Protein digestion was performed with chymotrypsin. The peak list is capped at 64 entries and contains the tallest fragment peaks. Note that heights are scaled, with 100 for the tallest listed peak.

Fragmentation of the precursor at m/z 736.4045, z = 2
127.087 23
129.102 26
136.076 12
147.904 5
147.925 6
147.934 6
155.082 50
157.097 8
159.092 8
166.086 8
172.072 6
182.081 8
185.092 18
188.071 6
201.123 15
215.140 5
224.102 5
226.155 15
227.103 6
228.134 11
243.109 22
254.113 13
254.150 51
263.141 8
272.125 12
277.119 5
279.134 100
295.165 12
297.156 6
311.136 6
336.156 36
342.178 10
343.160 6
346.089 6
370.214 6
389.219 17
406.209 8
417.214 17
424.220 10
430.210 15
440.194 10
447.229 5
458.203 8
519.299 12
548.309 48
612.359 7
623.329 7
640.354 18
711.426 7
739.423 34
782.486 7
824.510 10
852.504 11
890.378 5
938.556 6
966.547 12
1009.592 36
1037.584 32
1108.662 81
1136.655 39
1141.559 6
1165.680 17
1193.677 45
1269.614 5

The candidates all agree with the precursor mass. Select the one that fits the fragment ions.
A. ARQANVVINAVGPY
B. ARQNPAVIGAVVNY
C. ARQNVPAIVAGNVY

Which one? A, ARQANVVINAVGPY. The number of matched b and y ions is 12 for A, 1 for B and 1 for C.

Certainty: 0.99
Peak labels: 136.076 = Y immonium; 182.081 = y1; 228.134 = int. AVG; 254.150 = int. VGP; 279.134 = y2; 336.156 = y3; 342.178 = int. NAVG; 370.214 = b7 2+; 417.214 = y4-H2O; 519.299 = b10 2+; 612.359 = a6; 623.329 = b6-NH3; 640.354 = b6; 711.426 = a7; 739.423 = b7; 824.510 = a8; 852.504 = b8; 938.556 = a9; 966.547 = b9; 1009.592 = a10; 1037.584 = b10; 1108.662 = a11; 1136.655 = b11; 1165.680 = a12; 1193.677 = b12